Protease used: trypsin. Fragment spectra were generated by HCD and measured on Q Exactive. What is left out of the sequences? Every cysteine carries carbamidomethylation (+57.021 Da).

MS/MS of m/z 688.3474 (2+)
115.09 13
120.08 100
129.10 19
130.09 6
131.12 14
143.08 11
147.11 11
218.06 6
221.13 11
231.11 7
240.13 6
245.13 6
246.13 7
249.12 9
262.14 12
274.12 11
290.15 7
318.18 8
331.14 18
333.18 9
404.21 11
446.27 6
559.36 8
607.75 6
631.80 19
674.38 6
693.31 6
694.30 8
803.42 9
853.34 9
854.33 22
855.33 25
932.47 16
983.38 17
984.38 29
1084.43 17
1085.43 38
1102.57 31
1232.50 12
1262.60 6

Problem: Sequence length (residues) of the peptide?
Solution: The peptide is 12 residues long.

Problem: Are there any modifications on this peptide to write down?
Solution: Negative.

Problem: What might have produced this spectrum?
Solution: ICGLEEDLKNGK
ID confidence: 0.99

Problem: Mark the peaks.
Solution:
129.10  y1-H2O
130.09  y1-NH3
147.11  y1
246.13  a2
274.12  b2
318.18  y3
331.14  b3
446.27  y4
559.36  y5
631.80  y11^2+
674.38  y6
803.42  y7
932.47  y8
1102.57  y10
1262.60  y11

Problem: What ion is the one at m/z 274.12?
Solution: The peak at m/z 274.12 is the ion b2, which here means the first 2 residues (IC), charge 1+.

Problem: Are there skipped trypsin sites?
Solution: 1, on the C-terminal side of K9.

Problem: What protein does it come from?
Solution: Rho-associated protein kinase 2 (ROCK2, O75116), residues 648 to 659.

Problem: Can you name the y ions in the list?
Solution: y1, y3, y4, y5, y6, y7, y8, y10 and y11.